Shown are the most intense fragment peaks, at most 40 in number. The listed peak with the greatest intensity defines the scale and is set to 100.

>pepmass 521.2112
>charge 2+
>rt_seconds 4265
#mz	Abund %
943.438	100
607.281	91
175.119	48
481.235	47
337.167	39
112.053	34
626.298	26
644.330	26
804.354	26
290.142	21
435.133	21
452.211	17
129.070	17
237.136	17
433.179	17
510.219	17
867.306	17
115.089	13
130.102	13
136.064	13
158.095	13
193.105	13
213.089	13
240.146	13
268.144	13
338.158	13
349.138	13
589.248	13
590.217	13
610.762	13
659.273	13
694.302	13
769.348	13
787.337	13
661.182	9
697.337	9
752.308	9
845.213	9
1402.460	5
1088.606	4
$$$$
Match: [Gln->pyro-Glu]-QRS[Phospho]PGYDR (prob. 98%)
Elemental formula: C40H61N14O17P; Theoretical neutral mass: 1040.4077 Da; Bonds covered: 4 of 7; From protein: Serine/arginine-rich splicing factor RS31 (RS31, P92964); Location: 245-252; Taxon: Arabidopsis thaliana; Order not fixed by the main ion series: Q1-R2, P4-Y6
Matched peaks: 158.095 = y1-NH3; 175.119 = y1; 240.146 = a2; 268.144 = b2; 290.142 = y2; 337.167 = b3-H3PO4; 435.133 = b3; 607.281 = y5; 867.306 = b7

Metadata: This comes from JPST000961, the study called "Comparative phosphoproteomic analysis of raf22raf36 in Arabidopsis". Species of origin: Arabidopsis thaliana. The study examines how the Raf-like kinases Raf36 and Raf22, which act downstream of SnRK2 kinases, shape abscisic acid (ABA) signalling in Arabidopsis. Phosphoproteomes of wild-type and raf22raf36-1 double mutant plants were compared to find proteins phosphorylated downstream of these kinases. The protease here was trypsin. Spectrometer: TripleTOF 5600.